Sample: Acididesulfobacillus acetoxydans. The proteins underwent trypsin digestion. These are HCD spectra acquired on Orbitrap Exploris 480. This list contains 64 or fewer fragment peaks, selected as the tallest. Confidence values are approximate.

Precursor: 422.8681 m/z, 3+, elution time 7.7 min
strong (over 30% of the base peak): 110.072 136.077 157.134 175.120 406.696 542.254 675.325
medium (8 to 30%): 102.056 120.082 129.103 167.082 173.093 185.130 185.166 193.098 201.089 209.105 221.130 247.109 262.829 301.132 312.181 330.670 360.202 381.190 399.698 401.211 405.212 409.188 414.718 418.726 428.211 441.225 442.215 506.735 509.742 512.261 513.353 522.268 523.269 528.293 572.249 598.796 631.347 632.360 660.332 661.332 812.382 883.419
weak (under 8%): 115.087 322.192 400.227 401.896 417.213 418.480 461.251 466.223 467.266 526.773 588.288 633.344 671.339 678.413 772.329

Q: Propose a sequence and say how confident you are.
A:
1) TFYGHSQAEAR: 99%

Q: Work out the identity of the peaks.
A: imm(E) = 102.056 | imm(H) = 110.072 | imm(F) = 120.082 | imm(Y) = 136.077 | y1 = 175.120 | a2 = 221.130 | y7^2 = 399.698 | y8^2 = 428.211 | y9^2 = 509.742 | y6 = 661.332
Probable second peptide in the scan: ALAEAHYAEHR, 3+, precursor 423.21. Ions: b2 = 185.130 | y2 = 312.181 | y3 = 441.225 | y4 = 512.261 | y5 = 675.325 | y6 = 812.382 | y7 = 883.419